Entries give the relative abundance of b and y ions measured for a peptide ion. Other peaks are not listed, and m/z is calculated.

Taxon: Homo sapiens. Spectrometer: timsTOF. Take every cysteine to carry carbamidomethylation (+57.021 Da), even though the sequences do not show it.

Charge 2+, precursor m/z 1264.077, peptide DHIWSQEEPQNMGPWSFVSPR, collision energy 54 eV
> 366.177 = 62 = b3
> 552.257 = 51 = b4
> 639.289 = 44 = b5
> 692.373 = 100 = y6
> 896.390 = 40 = b7
> 975.505 = 36 = y8
> 1025.432 = 36 = b8

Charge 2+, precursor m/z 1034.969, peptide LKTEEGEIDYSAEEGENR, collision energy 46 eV
> 475.226 = 72 = y4
> 601.319 = 100 = b5
> 604.269 = 49 = y5
> 891.380 = 71 = y8
> 1169.471 = 46 = y10
> 1178.558 = 32 = b10

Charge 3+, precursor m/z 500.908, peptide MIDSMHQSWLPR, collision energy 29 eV
> 272.172 = 45 = y2
> 360.159 = 22 = b3
> 385.256 = 10 = y3
> 527.766 = 58 = y8++
> 571.282 = 36 = y9++
> 571.335 = 30 = y4
> 628.796 = 100 = y10++
> 658.367 = 48 = y5
> 685.338 = 61 = y11++
> 786.426 = 30 = y6
> 923.485 = 34 = y7
> 1141.557 = 21 = y9

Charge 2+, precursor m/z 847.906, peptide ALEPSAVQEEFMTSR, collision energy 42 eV
> 314.171 = 98 = b3
> 498.256 = 40 = b5
> 641.308 = 33 = y5
> 770.350 = 56 = y6
> 796.420 = 73 = b8
> 899.393 = 38 = y7
> 1027.451 = 100 = y8
> 1054.505 = 32 = b10
> 1126.520 = 35 = y9
> 1197.557 = 19 = y10
> 1381.642 = 32 = y12

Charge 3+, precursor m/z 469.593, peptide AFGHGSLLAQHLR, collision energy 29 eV
> 288.203 = 23 = y2
> 425.262 = 57 = y3
> 470.215 = 49 = b5
> 553.320 = 43 = y4
> 557.247 = 33 = b6
> 624.358 = 37 = y5
> 670.331 = 16 = b7
> 737.442 = 28 = y6
> 783.415 = 100 = b8
> 854.452 = 43 = b9
> 937.558 = 21 = y8
> 994.579 = 57 = y9

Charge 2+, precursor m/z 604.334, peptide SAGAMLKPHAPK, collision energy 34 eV
> 244.166 = 97 = y2
> 315.203 = 52 = y3
> 418.175 = 22 = b5
> 452.262 = 52 = y4
> 531.260 = 42 = b6
> 549.314 = 88 = y5
> 659.354 = 25 = b7
> 677.409 = 100 = y6
> 756.407 = 31 = b8
> 790.493 = 22 = y7
> 893.466 = 22 = b9
> 921.534 = 84 = y8
> 964.503 = 9 = b10
> 1049.592 = 46 = y10

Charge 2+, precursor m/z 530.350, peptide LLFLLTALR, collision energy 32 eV
> 227.175 = 37 = b2
> 288.203 = 100 = y2
> 374.244 = 46 = b3
> 460.288 = 64 = y4
> 573.372 = 93 = y5
> 686.456 = 71 = y6
> 833.524 = 90 = y7
> 946.608 = 62 = y8

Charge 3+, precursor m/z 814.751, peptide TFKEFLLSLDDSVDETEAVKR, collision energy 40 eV
> 377.218 = 65 = b3
> 402.282 = 60 = y3
> 473.319 = 52 = y4
> 506.261 = 56 = b4
> 540.310 = 81 = b9++
> 567.293 = 54 = y10++
> 602.362 = 50 = y5
> 653.329 = 100 = b5
> 703.410 = 12 = y6
> 766.413 = 38 = b6
> 782.378 = 44 = y14++
> 832.452 = 44 = y7
> 838.921 = 50 = y15++
> 879.497 = 48 = b7
> 895.463 = 50 = y16++
> 947.479 = 31 = y8
> 966.529 = 19 = b8
> 968.997 = 60 = y17++
> 1033.518 = 65 = y18++
> 1046.548 = 19 = y9
> 1079.614 = 26 = b9
> 1097.566 = 56 = y19++
> 1194.641 = 21 = b10
> 1248.607 = 28 = y11

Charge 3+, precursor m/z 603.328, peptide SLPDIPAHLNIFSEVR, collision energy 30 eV
> 298.176 = 45 = b3
> 490.262 = 56 = y4
> 557.804 = 63 = y9++
> 637.330 = 33 = y5
> 641.849 = 100 = y11++
> 698.391 = 72 = y12++
> 750.414 = 52 = y6
> 755.904 = 91 = y13++
> 804.431 = 66 = y14++
> 864.457 = 28 = y7
> 977.541 = 61 = y8
> 1114.600 = 73 = y9

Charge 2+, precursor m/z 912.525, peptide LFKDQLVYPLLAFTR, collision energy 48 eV
> 632.340 = 93 = b5
> 745.424 = 100 = b6
> 817.493 = 91 = y7
> 844.493 = 46 = b7
> 980.556 = 35 = y8
> 1192.709 = 30 = y10

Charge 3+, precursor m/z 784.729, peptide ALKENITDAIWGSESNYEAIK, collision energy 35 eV
> 331.234 = 53 = y3
> 443.237 = 60 = b8++
> 460.277 = 31 = y4
> 478.756 = 47 = b9++
> 556.309 = 23 = b5
> 623.340 = 33 = y5
> 628.338 = 48 = b11++
> 642.299 = 58 = y11++
> 656.848 = 45 = b12++
> 669.393 = 47 = b6
> 700.364 = 15 = b13++
> 737.383 = 52 = y6
> 770.441 = 27 = b7
> 824.415 = 76 = y7
> 885.468 = 72 = b8
> 953.457 = 100 = y8
> 956.505 = 84 = b9
> 1040.490 = 67 = y9
> 1046.995 = 38 = b19++
> 1069.589 = 48 = b10
> 1097.511 = 48 = y10
> 1255.668 = 16 = b11
> 1283.590 = 29 = y11

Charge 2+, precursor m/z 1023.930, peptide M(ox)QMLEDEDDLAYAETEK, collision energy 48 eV
> 276.101 = 69 = b2
> 377.203 = 72 = y3
> 407.142 = 85 = b3
> 506.246 = 54 = y4
> 520.226 = 56 = b4
> 577.283 = 100 = y5
> 649.268 = 21 = b5
> 740.346 = 61 = y6
> 764.295 = 43 = b6
> 811.383 = 88 = y7
> 924.467 = 62 = y8
> 1154.521 = 42 = y10
> 1283.564 = 8 = y11
> 1398.591 = 60 = y12
> 1527.633 = 61 = y13
> 1541.613 = 56 = b13